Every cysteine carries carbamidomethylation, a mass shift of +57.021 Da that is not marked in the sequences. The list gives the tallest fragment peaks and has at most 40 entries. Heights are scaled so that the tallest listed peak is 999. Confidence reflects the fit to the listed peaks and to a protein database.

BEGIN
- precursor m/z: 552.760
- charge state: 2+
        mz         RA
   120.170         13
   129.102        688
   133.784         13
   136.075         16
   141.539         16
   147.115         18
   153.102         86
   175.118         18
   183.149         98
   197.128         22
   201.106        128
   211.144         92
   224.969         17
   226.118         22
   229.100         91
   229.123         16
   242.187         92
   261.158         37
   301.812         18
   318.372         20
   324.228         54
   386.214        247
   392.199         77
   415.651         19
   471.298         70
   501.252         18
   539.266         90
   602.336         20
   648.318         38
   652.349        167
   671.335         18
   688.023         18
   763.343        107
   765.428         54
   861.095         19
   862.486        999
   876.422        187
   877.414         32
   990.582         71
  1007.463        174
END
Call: PMLDFDPNR
ID confidence: 0.99
Competing matches: none
Modifications: none
Molecular formula: C48H73N13O15S
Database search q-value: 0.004
Order not fixed by the main ion series: F5-D6, P7-N8
Peaks accounted for: 175.118: y1, 201.106: a2, 229.100: b2, 386.214: y3, 648.318: y5, 763.343: y6, 876.422: y7, 1007.463: y8

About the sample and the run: Species in the dataset: Spodoptera frugiperda and Trichoplusia ni. Recorded for this sample: strain: High Five; material: cells; extract: tryptic peptides, high pH reversed-phase prefractionated; method: MaxQuant Andromeda peak list, HCD FTMS. Protease used: trypsin. Note that fragments of known charge are reported as if singly charged.